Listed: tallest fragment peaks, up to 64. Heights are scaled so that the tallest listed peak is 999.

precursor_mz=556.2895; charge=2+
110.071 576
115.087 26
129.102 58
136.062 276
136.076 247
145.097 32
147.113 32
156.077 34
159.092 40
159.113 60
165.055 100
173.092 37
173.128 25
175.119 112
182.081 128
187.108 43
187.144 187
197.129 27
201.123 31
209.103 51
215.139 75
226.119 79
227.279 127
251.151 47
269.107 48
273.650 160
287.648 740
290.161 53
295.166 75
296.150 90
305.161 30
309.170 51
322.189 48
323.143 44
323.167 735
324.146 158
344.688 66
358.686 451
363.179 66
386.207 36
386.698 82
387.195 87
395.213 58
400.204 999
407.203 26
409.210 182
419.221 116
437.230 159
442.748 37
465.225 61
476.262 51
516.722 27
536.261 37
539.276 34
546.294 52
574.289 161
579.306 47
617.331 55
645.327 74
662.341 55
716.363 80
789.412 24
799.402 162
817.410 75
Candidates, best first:
* HWLHAATLY | very high, 99%
Modified residues: none
Calculated monoisotopic mass: 1110.5611 Da
Mass error: +3.0 ppm
Termini: one end was not made by the enzyme
Stretches of unproven order: H1-W2
What each peak is:
| m/z | ion |
|---|---|
| 182.081 | y1 |
| 295.166 | y2 |
| 324.146 | b2 |
| 437.230 | b3 |
| 574.289 | b4 |
| 287.648 | b4++ |
| 645.327 | b5 |
| 323.167 | b5++ |
| 716.363 | b6 |
| 358.686 | b6++ |
| 817.410 | b7 |
| 409.210 | b7++ |
| 419.221 | b3-H2O |
| 799.402 | b7-H2O |
| 400.204 | b7-H2O++ |
| 296.150 | a2 |
| 546.294 | a4 |
| 617.331 | a5 |
| 789.412 | a7 |
| 145.097 | internal-AT-CO |
| 173.092 | internal-AT |
| 187.144 | internal-TL-CO |
| 197.129 | internal-TL-H2O |
| 209.103 | internal-HA |
| 215.139 | internal-TL |
| 251.151 | internal-LH |
| 322.189 | internal-LHA |
| 110.071 | imm(H) |
| 136.076 | imm(Y) |
| 159.092 | imm(W) |

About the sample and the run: Digestion was done with trypsin. Tandem mass spectra were obtained by HCD.